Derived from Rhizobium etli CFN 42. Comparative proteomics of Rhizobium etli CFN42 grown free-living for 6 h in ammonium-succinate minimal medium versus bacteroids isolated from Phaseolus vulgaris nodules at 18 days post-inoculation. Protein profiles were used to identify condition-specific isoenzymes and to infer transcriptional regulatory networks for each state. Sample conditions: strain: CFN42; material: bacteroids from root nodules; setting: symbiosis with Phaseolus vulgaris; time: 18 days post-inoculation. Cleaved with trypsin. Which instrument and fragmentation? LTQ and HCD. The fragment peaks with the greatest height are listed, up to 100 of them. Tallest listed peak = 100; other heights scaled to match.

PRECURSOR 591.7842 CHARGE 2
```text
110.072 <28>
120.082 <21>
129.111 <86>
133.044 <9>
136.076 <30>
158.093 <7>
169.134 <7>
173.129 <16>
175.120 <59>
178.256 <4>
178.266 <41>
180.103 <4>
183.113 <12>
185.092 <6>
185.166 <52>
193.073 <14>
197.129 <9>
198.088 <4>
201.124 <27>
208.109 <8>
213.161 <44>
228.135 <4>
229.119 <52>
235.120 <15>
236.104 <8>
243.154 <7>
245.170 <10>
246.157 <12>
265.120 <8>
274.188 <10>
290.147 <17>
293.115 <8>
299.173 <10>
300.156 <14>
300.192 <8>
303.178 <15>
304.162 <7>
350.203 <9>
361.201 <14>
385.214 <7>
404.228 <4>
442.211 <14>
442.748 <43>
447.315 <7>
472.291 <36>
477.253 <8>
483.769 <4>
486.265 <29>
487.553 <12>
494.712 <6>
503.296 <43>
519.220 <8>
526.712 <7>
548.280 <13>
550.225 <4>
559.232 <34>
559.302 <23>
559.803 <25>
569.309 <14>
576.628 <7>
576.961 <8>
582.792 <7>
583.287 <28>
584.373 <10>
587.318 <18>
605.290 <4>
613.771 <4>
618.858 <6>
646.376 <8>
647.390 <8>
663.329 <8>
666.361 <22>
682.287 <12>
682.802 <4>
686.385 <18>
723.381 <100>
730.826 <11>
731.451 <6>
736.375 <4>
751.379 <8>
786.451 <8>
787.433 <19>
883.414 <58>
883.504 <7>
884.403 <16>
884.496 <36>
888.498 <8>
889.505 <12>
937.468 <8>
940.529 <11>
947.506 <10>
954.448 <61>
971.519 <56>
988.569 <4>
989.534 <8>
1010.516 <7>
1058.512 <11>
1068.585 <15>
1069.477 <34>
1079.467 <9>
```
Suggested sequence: LN(+0.98)AC(+57.02)GYSLGAR
Assignment confidence: firm
Chemical formula: C49H79N15O17S
Monoisotopic mass: 1181.5499 Da
Share of listed intensity explained: 33%
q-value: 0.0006
Residues whose order the peaks leave open: S7-L8
Fragment assignments:
- C(cam) immonium, 133.04
- Y immonium, 136.08
- y1-NH3+, 158.09
- y1+, 175.12
- a2+, 201.12
- b2+, 229.12
- y2+, 246.16
- b3+, 300.16
- y3+, 303.18
- y8++, 442.21
- y5-NH3+, 486.27
- y5+, 503.30
- y6+, 666.36
- y7+, 723.38
- y8+, 883.41
- y9+, 954.45
- y10+, 1069.48